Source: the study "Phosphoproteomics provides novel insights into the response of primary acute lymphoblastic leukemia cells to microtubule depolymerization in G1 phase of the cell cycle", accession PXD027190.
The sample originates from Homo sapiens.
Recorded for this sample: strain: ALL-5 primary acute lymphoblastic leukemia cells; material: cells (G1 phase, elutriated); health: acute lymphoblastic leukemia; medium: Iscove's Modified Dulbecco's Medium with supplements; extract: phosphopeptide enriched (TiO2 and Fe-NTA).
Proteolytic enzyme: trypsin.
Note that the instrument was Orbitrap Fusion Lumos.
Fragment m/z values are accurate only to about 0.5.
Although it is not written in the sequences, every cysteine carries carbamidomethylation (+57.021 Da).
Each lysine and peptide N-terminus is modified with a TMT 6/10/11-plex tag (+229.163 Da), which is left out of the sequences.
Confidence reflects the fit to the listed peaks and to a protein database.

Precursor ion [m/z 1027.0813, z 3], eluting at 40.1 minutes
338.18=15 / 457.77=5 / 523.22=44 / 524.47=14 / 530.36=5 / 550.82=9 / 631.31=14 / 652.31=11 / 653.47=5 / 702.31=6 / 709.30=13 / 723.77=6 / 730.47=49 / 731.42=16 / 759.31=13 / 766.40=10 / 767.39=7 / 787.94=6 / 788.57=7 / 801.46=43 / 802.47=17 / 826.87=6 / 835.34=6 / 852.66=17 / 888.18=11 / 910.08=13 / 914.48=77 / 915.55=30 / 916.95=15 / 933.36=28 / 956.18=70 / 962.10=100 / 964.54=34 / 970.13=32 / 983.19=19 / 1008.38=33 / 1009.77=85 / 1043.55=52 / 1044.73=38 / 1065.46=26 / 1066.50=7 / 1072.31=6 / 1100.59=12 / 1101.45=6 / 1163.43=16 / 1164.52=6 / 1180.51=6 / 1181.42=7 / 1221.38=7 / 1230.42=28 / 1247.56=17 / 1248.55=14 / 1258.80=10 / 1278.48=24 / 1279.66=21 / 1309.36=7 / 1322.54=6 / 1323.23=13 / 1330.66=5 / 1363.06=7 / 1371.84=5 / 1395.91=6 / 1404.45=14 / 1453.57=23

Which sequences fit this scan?
* GQDTVAIEGFT(+79.97)DEEDTES(+79.97)GGEGQYR: 99%

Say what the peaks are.
  338.18 y2+
  457.77 b7++
  523.22 y4+
  530.36 b3+
  550.82 b9++
  631.31 b4+
  652.31 y5+
  653.47 y5+ isotope
  702.31 a5+
  709.30 y6+
  730.47 b5+
  731.42 b5+ isotope
  766.40 y7+
  787.94 b13-H3PO4++
  801.46 b6+
  802.47 b6+ isotope
  835.34 y8-H3PO4+
  852.66 b14-H3PO4++
  910.08 b15-H3PO4++
  914.48 b7+
  915.55 b7+ isotope
  916.95 y15++
  933.36 y8+
  964.54 y9-H3PO4+
  970.13 y17-H3PO4++
  1009.77 b16++
  1043.55 b8+
  1044.73 b8+ isotope
  1065.46 y10-H3PO4+
  1066.50 y10-H3PO4+ isotope
  1100.59 b9+
  1101.45 b9+ isotope
  1163.43 y10+
  1164.52 y10+ isotope
  1180.51 y11-H3PO4+
  1247.56 b10+
  1248.55 b10+ isotope
  1258.80 b22-H3PO4++
  1278.48 y11+
  1279.66 y11+ isotope
  1322.54 b23-H3PO4++
  1330.66 b11-H3PO4+
  1404.45 b24-H3PO4++

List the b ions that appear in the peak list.
b3, b4, b5, b6, b7, b8, b9, b10 and b16.

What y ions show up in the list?
y2, y4, y5, y6, y7, y8, y10, y11 and y15.